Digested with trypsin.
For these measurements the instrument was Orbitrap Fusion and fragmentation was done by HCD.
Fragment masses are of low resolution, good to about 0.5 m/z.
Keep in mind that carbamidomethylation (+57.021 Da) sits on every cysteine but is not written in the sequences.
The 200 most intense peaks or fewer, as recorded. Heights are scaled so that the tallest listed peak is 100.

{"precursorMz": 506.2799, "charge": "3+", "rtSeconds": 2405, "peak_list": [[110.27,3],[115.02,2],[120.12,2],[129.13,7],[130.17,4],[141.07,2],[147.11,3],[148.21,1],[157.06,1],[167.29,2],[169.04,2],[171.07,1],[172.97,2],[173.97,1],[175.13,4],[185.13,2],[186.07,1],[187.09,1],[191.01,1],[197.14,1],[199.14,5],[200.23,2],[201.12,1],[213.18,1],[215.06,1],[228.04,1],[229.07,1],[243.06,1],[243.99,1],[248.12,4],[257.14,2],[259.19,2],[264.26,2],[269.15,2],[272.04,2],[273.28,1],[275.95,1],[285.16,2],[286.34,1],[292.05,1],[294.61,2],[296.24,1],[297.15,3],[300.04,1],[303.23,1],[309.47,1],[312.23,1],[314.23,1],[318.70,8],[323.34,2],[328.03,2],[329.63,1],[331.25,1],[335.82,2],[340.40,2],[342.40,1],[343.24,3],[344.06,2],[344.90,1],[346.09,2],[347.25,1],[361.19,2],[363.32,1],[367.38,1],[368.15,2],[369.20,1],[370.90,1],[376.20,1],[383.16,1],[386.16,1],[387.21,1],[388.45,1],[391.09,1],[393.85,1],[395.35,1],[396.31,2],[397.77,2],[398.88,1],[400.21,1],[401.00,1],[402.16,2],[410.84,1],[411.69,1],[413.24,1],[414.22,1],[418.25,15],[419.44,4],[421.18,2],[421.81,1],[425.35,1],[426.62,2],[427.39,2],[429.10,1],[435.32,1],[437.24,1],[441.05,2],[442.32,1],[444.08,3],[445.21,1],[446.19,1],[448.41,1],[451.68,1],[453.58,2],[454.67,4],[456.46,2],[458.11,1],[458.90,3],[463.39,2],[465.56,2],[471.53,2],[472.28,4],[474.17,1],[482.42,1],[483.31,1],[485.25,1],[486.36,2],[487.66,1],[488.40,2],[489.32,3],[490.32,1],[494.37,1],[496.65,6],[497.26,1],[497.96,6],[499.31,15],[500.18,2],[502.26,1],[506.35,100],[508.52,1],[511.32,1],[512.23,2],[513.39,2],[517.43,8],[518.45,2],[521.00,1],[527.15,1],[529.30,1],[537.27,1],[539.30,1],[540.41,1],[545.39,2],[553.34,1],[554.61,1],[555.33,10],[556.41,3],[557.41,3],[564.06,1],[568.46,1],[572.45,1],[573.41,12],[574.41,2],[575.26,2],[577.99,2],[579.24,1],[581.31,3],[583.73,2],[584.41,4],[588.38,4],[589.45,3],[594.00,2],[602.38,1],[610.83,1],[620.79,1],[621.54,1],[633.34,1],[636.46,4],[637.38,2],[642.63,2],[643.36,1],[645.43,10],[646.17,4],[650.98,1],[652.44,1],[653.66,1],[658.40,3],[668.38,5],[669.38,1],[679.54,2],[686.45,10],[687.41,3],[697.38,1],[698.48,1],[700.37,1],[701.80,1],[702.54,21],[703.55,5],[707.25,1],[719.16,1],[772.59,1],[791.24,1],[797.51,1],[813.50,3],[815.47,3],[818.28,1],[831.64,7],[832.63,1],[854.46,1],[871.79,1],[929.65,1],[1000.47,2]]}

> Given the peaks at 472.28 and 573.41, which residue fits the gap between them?
gap=101.13; residue=threonine (T); residue mass=101.05

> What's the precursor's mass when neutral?
With 1.00728 as the proton mass, (m/z − 1.00728) × 3 = 1515.818 Da.

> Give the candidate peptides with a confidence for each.
1. KVDETLEGGAVGLTK: firm, 99%

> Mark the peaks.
[(147.11, "y1"), (248.12, "y2"), (361.19, "y3"), (418.25, "y4"), (517.43, "y5"), (588.38, "y6"), (702.54, "y8"), (831.64, "y9"), (472.28, "b4"), (573.41, "b5"), (686.45, "b6"), (815.47, "b7"), (465.56, "b9^2"), (1000.47, "b10"), (129.13, "y1-18"), (555.33, "b5-18"), (668.38, "b6-18"), (645.43, "y7 or y13^2"), (419.44, "y4 M+1"), (518.45, "y5 M+1"), (574.41, "b5 M+1"), (669.38, "b6-18 M+1"), (687.41, "b6 M+1"), (703.55, "y8 M+1"), (832.63, "y9 M+1")]

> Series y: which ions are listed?
y1, y2, y3, y4, y5, y6, y8 and y9.